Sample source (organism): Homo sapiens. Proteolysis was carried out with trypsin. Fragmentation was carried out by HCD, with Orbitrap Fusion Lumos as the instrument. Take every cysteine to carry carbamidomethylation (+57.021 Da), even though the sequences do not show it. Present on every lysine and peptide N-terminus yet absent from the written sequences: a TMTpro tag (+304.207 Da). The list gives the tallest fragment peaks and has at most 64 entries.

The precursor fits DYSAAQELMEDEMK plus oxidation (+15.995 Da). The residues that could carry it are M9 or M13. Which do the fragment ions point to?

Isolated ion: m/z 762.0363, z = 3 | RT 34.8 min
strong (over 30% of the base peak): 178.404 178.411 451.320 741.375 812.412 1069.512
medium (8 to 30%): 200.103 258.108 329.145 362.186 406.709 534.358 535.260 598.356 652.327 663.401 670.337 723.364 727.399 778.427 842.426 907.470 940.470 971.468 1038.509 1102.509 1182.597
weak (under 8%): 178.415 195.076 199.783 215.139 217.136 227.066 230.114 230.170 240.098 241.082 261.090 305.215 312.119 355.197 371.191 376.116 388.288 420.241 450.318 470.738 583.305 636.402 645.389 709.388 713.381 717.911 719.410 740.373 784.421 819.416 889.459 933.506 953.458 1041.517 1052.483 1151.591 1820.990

The modification is on M13: DYSAAQELMEDEM[Oxidation]K. Fits M13, not M9: y2 at 598.356, y4 at 842.426 and y5 at 971.468.

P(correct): 99%
Peak labels: 200.10 internal-AQ, 230.11 internal-SAA, 240.10 internal-QE-H2O, 258.11 internal-QE, 261.09 internal-ME, 305.22 whole tag, 329.15 internal-AQE, 355.20 y3-H2O 2+, 371.19 internal-QEL, 376.12 internal-MED, 420.24 b1, 451.32 y1, 534.36 y2-CH4SO, 583.31 b2, 598.36 y2, 652.33 b3-H2O, 663.40 y3-CH4SO, 670.34 b3, 709.39 y3-H2O, 713.38 a4, 723.36 b4-H2O, 727.40 y3, 741.38 b4, 778.43 y4-CH4SO, 784.42 a5, 812.41 b5, 842.43 y4, 907.47 y5-CH4SO, 940.47 b6, 953.46 y5-H2O, 971.47 y5, 1038.51 y6-CH4SO, 1041.52 a7, 1052.48 b7-NH3, 1069.51 b7, 1102.51 y6, 1151.59 y7-CH4SO, 1182.60 b8